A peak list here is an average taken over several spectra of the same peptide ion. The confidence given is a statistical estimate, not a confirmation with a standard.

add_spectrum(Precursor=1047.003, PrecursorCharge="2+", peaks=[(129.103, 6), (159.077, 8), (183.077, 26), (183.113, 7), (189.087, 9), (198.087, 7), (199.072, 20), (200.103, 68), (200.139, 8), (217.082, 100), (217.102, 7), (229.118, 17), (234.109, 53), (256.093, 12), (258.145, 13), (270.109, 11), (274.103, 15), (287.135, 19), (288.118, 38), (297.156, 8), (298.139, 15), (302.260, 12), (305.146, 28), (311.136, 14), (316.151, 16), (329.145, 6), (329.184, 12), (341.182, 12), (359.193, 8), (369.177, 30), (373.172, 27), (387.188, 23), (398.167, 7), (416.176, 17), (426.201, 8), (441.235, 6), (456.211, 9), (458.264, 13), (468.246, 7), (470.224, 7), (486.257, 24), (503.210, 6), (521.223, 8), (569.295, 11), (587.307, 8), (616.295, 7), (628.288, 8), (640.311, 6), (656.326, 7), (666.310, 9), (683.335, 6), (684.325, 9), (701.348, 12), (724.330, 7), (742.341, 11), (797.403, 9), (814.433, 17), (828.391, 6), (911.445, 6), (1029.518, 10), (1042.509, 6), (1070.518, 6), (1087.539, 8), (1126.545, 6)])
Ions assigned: 234.11 y2 +QS, 305.15 y3 +A, 521.22 y5 +SE, 229.12 b2 +LD, 316.15 b3 +S, 387.19 b4 +A, 486.26 b5 +V, 587.31 b6 +T, 701.35 b7 +N, 814.43 b8 +L, 217.08 y2-17, 287.14 y3-18, 288.12 y3-17, 416.18 y4-18, 503.21 y5-18, 616.30 y6-18, 298.14 b3-18, 369.18 b4-18, 468.25 b5-18, 569.30 b6-18, 683.34 b7-18, 684.33 b7-17, 797.40 b8-17, 911.45 b9-17, 1126.55 b11-17, 359.19 a4, 458.26 a5, 159.08 int SA, 200.10 int AQ, 256.09 int DSA-18, 258.15 int SAV, 274.10 int DSA, 311.14 int EAQ-18, 329.15 int EAQ, 329.18 int TNL, 373.17 int DSAV
Putative peptide: LDSAVTNLNNTTTNLSEAQS, 99%
Modified residues: none | Calculated monoisotopic mass: 2091.9920 Da | Matched intensity: 73% | Protein: Flagellin (fliC, P04949) | Protein positions: 435-454 | Taxon: Escherichia coli

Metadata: Sample origin: Escherichia coli. Ion dissociation was performed by HCD.